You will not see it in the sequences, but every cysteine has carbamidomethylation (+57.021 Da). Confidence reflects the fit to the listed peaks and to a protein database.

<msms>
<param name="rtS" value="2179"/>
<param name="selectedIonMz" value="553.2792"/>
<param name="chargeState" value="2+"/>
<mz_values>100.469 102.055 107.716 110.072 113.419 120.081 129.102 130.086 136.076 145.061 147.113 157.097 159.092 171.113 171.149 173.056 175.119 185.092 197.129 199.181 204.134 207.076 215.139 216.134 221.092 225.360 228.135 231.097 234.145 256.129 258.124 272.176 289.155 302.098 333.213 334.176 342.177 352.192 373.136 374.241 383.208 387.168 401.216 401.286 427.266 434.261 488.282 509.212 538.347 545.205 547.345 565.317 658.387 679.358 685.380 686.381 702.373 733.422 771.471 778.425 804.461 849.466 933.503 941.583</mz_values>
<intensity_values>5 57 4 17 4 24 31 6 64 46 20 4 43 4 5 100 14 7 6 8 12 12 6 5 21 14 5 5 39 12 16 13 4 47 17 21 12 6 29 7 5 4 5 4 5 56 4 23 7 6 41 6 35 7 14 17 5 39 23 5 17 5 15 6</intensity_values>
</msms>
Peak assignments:
m/z 147.113: y1 +K
m/z 234.145: y2 +S
m/z 333.213: y3 +V
m/z 434.261: y4 +T
m/z 547.345: y5 +I
m/z 733.422: y6 +W
m/z 804.461: y7 +A
m/z 933.503: y8 +E
m/z 173.056: b1 +[+43.0058]-E
m/z 302.098: b2 +E
m/z 373.136: b3 +A
m/z 129.102: y1-H2O
m/z 130.086: y1-NH3
m/z 216.134: y2-H2O
m/z 145.061: a1
m/z 197.129: internal IT-H2O
m/z 215.139: internal IT
m/z 258.124: internal AW
m/z 383.208: internal WIT-H2O
m/z 387.168: internal EAW
m/z 401.216: internal WIT
m/z 102.055: immonium E
m/z 159.092: immonium W
Interpretation: [+43.0058]-EEAWITVSK
Assignment confidence: high
Mods: carbamylation on the N-terminus | Chemical formula: C49H76N12O17 | Mass error: -1.2 ppm | Matched intensity: 58% | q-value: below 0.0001 | Source protein: Cytochrome P450 20A1 (Cyp20a1, Q8BKE6) | Position in protein: 452-460 | Residues whose order the peaks leave open: none

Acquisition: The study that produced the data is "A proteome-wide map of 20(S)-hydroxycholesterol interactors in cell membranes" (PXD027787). This one is from Mus musculus. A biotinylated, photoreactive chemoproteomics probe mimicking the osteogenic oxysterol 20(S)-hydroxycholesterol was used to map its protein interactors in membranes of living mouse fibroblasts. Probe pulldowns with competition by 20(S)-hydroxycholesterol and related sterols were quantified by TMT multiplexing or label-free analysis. Recorded for this sample: strain: NIH3T3; material: cell lysate; extract: biotinylated 20(S)-hydroxycholesterol probe pulldown. Digestion of the proteins employed trypsin. Precursors were fragmented using HCD.